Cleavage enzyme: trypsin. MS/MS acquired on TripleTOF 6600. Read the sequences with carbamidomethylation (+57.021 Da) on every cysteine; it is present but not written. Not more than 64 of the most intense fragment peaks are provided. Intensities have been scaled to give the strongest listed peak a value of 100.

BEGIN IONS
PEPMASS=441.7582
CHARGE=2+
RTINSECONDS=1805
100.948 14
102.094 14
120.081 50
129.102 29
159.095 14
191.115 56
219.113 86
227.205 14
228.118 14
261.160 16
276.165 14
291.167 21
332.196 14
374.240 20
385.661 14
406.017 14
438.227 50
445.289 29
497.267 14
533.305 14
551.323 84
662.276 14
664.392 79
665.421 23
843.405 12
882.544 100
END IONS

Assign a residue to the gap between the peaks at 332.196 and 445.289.
The gap is 113.093, which matches leucine or isoleucine (L/I), residue mass 113.084.

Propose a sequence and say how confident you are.
AFLLFKSG
Probability: 0.98
Also possible: n/a

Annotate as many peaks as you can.
291.17 → y3
438.23 → y4
551.32 → y5
276.17 → y5++
664.39 → y6
219.11 → b2
332.20 → b3
445.29 → b4
533.31 → y5-H2O
191.12 → a2
261.16 → internal FL
120.08 → immonium F

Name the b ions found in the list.
b2, b3 and b4.

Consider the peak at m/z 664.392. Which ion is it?
That's y6 at m/z 664.392, in other words the last 6 residues (LLFKSG), charge 1+.

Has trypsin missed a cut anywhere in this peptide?
Cleavage was missed after K6, for a total of 1.